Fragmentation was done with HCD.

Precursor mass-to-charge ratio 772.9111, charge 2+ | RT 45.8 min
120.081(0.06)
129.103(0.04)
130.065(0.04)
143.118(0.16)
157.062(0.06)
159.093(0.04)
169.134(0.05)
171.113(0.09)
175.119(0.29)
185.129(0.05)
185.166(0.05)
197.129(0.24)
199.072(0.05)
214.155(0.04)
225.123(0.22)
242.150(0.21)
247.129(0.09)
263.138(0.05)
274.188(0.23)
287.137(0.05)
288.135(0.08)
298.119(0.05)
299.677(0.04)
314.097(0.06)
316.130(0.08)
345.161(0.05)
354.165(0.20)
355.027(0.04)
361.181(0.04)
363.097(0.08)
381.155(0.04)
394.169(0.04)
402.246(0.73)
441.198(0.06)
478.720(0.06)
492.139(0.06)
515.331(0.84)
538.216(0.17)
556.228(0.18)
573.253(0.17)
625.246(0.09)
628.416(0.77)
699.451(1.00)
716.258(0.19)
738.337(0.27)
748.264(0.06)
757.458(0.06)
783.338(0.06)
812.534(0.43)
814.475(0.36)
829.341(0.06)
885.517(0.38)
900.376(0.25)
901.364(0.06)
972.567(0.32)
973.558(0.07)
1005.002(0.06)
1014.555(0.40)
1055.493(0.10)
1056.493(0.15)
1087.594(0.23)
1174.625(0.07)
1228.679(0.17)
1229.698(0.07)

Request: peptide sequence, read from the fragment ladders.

Taking the precursor at m/z 772.9111 with its charge of 2+, we get a neutral mass of 1543.808 Da.

Take water plus a proton (19.018) as the start and read the y series from the C-terminus:
y1 175.119: +156.101 = R
y2 274.188: +99.069 = V
y3 402.246: +128.058 = Q
y4 515.331: +113.085 = L/I
y5 628.416: +113.085 = L/I
y6 699.451: +71.035 = A
y7 812.534: +113.083 = L/I
y8 972.567: +160.033 = C(+57.02)
y9 1087.594: +115.027 = D
y10 1174.625: +87.031 = S
From: last y ion; to: whole peptide (MH+); difference: 370.19 = an unresolved gap

b series | from N-terminus | start H+ (1.007):
b2 242.150: +241.143 = a gap (could be L/I + Q, in either order)
b? 573.253: +331.103 = an unresolved gap

Between the cleavages of b 242.150 and y 1174.625, by the precursor mass: 129.05 = E

These steps get as far as [gap 241.143]ESDC[Carbamidomethyl]LALLQVR, leaving the gaps open. I and L are not distinguished.

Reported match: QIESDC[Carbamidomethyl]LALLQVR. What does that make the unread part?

241.143 Da is QI, whose residues add up to 241.143.
Its calculated mass is 1543.803 Da, and the precursor gives 1543.808.

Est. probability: 99%
Assigned peaks:
y1: 175.12
int. LA: 185.13
a2: 214.16
b2-NH3: 225.12
b2: 242.15
y2: 274.19
int. C[Carbamidomethyl]LA: 345.16
b3-NH3: 354.17
int. SDC[Carbamidomethyl]: 363.10
y3: 402.25
b4-NH3: 441.20
int. ESDC[Carbamidomethyl]: 492.14
y4: 515.33
b5-NH3: 556.23
b5: 573.25
y5: 628.42
y6: 699.45
b6-NH3: 716.26
y7: 812.53
b7-NH3: 829.34
b8-NH3: 900.38
y8: 972.57
y9: 1087.59
y10: 1174.63